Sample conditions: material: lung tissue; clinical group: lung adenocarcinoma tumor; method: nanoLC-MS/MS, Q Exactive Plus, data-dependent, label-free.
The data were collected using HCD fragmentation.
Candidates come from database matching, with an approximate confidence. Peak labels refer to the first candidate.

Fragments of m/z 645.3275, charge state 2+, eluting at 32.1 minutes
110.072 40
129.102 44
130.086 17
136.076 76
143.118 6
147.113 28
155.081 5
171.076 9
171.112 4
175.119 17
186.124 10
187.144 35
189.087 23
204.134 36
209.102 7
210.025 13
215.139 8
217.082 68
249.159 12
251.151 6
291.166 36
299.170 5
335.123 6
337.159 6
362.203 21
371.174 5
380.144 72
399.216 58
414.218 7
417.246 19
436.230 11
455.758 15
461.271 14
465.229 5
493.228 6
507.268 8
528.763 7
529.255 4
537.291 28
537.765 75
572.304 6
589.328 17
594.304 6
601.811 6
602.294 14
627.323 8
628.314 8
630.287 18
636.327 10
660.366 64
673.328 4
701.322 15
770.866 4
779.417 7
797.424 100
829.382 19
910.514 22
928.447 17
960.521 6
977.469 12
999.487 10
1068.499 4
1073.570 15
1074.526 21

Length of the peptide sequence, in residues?
12 residues.

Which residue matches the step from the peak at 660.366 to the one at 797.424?
The distance between the peaks is 137.058, which fits the residue mass of histidine (H), 137.059.

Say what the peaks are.
147.113 (y1 +K), 204.134 (y2 +G), 291.166 (y3 +S), 362.203 (y4 +A), 461.271 (y5 +V), 589.328 (y6 +Q), 660.366 (y7 +A), 797.424 (y8 +H), 399.216 (y8^2), 910.514 (y9 +I), 455.758 (y9^2), 1073.570 (y10 +Y), 537.291 (y10^2), 601.811 (y11^2 +E), 217.082 (b2 +SE), 380.144 (b3 +Y), 493.228 (b4 +I), 630.287 (b5 +H), 701.322 (b6 +A), 829.382 (b7 +Q), 928.447 (b8 +V), 999.487 (b9 +A), 129.102 (y1-18), 130.086 (y1-17), 186.124 (y2-18), 572.304 (y6-17), 779.417 (y8-18), 1068.499 (b10-18), 189.087 (a2), 602.294 (a5), 673.328 (a6), 636.327 (prec-18^2), 143.118 (VA-28 internal), 171.112 (VA internal), 209.102 (HA internal), 251.151 (IH internal), 299.170 (AQV internal), 337.159 (HAQ internal), 436.230 (HAQV internal), 110.072 (immonium H), 136.076 (immonium Y)

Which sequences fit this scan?
SEYIHAQVASGK
Match probability: 0.99

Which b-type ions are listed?
b2, b3, b4, b5, b6, b7, b8 and b9.

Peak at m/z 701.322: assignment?
m/z: 701.322 | Ion: b6 | Description: the first 6 residues (SEYIHA), charge 1+